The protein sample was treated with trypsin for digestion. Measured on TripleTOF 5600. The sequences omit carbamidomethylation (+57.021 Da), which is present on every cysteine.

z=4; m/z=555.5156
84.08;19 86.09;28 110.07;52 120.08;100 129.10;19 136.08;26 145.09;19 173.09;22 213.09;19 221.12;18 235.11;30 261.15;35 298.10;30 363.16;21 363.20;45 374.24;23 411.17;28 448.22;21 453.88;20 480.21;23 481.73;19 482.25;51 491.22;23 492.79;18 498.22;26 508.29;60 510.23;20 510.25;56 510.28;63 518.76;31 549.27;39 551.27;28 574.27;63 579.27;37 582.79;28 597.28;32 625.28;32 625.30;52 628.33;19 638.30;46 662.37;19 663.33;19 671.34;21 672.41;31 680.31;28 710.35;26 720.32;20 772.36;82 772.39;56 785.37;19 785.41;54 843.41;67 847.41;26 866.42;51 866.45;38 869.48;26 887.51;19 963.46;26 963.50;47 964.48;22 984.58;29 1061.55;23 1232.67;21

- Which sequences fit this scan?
  HCISVIHDGQQTAFDFTSR
Reliability: confident

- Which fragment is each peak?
  m/z 86.09: L/I immonium
m/z 120.08: F immonium
m/z 298.10: b2
m/z 363.20: y3
m/z 448.22: internal QTAF
m/z 480.21: b4-H2O
m/z 481.73: b8++
m/z 498.22: b4
m/z 510.28: y4
m/z 551.27: precursor-NH3++++
m/z 574.27: b10++
m/z 579.27: b5-H2O
m/z 597.28: b5
m/z 625.30: y5
m/z 638.30: b11++
m/z 680.31: b12-NH3++
m/z 772.36: y6
m/z 843.41: y7

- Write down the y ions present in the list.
  y3, y4, y5, y6 and y7.

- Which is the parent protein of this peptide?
  LLGL scribble cell polarity complex component 2 (LLGL2, Q6P1M3), residues 313 to 331.

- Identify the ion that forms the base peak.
  At m/z 120.08 the ion is F immonium, which denotes the immonium ion of phenylalanine.